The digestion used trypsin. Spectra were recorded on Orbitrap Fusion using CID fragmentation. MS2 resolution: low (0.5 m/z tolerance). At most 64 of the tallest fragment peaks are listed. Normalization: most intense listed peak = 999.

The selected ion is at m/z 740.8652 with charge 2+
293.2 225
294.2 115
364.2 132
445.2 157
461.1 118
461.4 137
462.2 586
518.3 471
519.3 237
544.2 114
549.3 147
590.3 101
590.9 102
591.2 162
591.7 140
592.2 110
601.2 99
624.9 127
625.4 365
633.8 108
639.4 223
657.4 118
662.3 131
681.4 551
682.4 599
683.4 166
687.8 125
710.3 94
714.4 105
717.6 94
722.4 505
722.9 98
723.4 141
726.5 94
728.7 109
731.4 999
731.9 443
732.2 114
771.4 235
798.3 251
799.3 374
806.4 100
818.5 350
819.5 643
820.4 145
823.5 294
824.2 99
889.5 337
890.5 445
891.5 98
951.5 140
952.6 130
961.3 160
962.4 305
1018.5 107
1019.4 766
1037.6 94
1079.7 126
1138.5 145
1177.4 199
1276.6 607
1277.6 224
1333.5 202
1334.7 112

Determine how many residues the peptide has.
The peptide has 14 residues.

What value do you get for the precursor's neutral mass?
1479.716 Da, calculated as (m/z − 1.00728) × 2.

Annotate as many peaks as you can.
mz,ion
445.2,y4-NH3
462.2,y4
549.3,y5
601.2,b6
662.3,y6
731.4,p-H2O^2
819.5,b8
820.4,b8 iso1
951.5,y9
1019.4,b10
1079.7,y10

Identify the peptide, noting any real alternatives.
GC[Carbamidomethyl]ALQAAM[Oxidation]LSPAFK, probability 0.99

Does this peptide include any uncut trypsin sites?
No missed cleavages.

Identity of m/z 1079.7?
m/z 1079.7 is y10: the last 10 residues (QAAMLSPAFK), charge 1+.